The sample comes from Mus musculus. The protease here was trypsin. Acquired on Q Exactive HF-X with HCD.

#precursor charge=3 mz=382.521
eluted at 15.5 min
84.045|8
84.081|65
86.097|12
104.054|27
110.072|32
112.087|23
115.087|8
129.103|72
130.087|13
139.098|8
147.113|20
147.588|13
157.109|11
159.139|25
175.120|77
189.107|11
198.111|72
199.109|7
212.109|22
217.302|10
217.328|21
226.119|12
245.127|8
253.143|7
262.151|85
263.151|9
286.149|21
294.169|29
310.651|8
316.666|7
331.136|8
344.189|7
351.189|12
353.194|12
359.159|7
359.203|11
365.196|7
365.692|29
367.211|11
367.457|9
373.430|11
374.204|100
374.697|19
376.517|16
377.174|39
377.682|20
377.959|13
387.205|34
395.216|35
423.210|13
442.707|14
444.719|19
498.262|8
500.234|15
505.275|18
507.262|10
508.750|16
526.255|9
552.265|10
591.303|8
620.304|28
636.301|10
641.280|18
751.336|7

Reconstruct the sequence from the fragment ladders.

The precursor is at m/z 382.521, its charge is 3+, and its neutral mass is 1144.541 Da.

Reading the y ions from the C-terminus, with water plus a proton (19.018) as the start:
y1 175.120: +156.102 = R
y2 262.151: +87.031 = S
y3 377.174: +115.023 = D
y4 505.275: +128.101 = K
y5 620.304: +115.029 = D
y6 751.336: +131.032 = M
Gap between the last y ion and the whole peptide (MH+): 394.21 = unidentified residues

The b ions, taken from the N-terminus, build up from a proton (1.007):
b2 294.169: +293.162 = tentatively H + R, order unknown
b3 395.216: +101.047 = T
b4 526.255: +131.039 = M
b5 641.280: +115.025 = D

Putting the steps together: [293.162]TMDKDSR. This is not a full sequence.

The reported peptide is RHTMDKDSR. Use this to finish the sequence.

293.162: RH, 293.160 by calculation
Whole peptide: calculated 1144.541 Da, measured 1144.541.

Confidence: 0.99
Fragment ions: y2 at 262.151 | y1 at 175.120 | b3++ at 198.111 | imm(K-NH3) at 84.081 | y3 at 377.174 | b3 at 395.216 | imm(H) at 110.072 | b2 at 294.169 | y5 at 620.304 | imm(M) at 104.054 | imm(R-NH3) at 112.087 | b5 at 641.280 | y4 at 505.275 | parent-H2O+++ at 376.517 | b7++ at 442.707 | b2++ at 147.588 | y1-H2O at 157.109 | b3-H2O++ at 189.107 | b4 at 526.255 | y2-NH3 at 245.127 | y5++ at 310.651 | a4 at 498.262 | y6 at 751.336 | internal-DKD at 359.159 | y4++ at 253.143